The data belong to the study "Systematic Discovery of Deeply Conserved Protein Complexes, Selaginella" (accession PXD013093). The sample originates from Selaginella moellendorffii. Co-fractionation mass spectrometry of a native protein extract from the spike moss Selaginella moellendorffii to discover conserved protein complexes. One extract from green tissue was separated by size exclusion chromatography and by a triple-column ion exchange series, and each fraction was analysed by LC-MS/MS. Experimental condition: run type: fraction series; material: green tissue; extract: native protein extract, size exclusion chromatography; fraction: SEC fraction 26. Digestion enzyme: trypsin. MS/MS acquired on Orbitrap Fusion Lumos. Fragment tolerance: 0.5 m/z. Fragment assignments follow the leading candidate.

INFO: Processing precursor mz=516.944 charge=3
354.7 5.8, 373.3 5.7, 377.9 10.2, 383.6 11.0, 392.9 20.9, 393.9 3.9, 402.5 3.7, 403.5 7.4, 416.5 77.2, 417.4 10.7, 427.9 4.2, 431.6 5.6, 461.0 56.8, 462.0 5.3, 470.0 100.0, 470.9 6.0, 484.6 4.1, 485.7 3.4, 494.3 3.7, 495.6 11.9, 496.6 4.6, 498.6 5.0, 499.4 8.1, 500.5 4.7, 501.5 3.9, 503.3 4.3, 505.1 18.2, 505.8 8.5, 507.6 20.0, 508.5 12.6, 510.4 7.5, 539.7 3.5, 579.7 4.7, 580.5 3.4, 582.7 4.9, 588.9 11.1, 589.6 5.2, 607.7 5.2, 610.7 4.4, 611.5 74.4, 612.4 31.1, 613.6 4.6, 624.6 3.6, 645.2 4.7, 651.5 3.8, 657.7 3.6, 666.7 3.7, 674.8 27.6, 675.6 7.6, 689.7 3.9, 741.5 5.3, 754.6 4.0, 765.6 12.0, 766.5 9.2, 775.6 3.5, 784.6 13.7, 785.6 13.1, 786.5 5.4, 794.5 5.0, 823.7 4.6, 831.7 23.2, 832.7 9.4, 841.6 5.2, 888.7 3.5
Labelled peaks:
373.3: y3
383.6: b7++
392.9: y7++
461.0: y9-H2O++
470.0: y9++
588.9: b11++
611.5: b5
612.4: b5 13C
765.6: b7
784.6: y7
841.6: y8
ID: NHLFVPGPTNVPEK (90%)
Mods: none
Neutral mass: 1547.810 Da
Order taken from the database: N1-V5, P8-V11, P12-K14